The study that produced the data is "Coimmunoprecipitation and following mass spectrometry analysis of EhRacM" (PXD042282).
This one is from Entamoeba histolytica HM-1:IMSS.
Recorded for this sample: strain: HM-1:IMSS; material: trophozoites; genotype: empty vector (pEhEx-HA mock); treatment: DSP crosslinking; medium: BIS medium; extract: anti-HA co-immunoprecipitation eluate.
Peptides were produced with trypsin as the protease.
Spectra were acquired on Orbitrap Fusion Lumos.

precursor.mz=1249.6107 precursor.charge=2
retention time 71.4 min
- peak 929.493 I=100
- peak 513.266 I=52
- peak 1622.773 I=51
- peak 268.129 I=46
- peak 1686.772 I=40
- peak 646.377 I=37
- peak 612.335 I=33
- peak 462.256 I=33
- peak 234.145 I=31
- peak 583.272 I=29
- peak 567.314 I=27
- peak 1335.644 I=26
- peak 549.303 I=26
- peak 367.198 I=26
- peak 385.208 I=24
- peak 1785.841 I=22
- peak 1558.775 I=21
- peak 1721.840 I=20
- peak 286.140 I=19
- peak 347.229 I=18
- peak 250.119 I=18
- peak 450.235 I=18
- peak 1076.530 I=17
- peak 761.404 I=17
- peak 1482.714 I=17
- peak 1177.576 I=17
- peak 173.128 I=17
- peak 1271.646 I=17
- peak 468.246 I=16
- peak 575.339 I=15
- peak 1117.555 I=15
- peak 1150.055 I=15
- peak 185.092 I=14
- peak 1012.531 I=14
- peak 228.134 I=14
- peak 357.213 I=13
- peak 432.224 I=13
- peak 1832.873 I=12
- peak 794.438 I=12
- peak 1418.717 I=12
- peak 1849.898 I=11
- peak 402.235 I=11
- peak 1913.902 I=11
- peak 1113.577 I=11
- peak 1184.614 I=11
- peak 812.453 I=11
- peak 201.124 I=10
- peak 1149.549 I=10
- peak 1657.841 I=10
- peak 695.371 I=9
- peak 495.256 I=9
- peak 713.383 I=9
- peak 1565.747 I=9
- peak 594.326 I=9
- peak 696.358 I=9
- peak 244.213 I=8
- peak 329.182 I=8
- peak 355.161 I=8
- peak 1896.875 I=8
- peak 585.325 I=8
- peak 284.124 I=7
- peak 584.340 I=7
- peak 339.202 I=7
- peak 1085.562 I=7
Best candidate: SLPSTVQVGM[+15.9949]FSATM[+15.9949]PADALDISK (0.99)
Molecular formula: C107H176N26O38S2
Precursor error: -0.5 ppm
Matched intensity: 85%
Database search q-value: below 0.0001
Taxon: Entamoeba histolytica
Fragment annotation:
234.145 → y2 +SK
347.229 → y3 +I
462.256 → y4 +D
575.339 → y5 +L
646.377 → y6 +A
761.404 → y7 +D
929.493 → y9 +PA
1076.530 → y10 +M[+15.9949]
1177.576 → y11 +T
1335.644 → y13 +SA
1482.714 → y14 +F
1686.772 → y16 +GM[+15.9949]
1785.841 → y17 +V
1913.902 → y18 +Q
1149.549 → y22^2+
201.124 → b2 +SL
385.208 → b4 +PS
585.325 → b6 +TV
713.383 → b7 +Q
812.453 → b8 +V
1012.531 → y10-64
1113.577 → y11-64
1184.614 → y12-64
1271.646 → y13-64
1418.717 → y14-64
1565.747 → y15-64
1622.773 → y16-64
1721.840 → y17-64
1849.898 → y18-64
1896.875 → y18-17
1117.555 → y22-64^2+
367.198 → b4-18
468.246 → b5-18
567.314 → b6-18
695.371 → b7-18
696.358 → b7-17
794.438 → b8-18
173.128 → a2
357.213 → a4
185.092 → internal PS
228.134 → internal VQ
268.129 → internal PST-18
284.124 → internal PAD
286.140 → internal PST
329.182 → internal TVQ
355.161 → internal PADA
513.266 → internal PSTVQ
583.272 → internal PADALD
612.335 → internal PSTVQV
1150.055 → y22^2+ M+1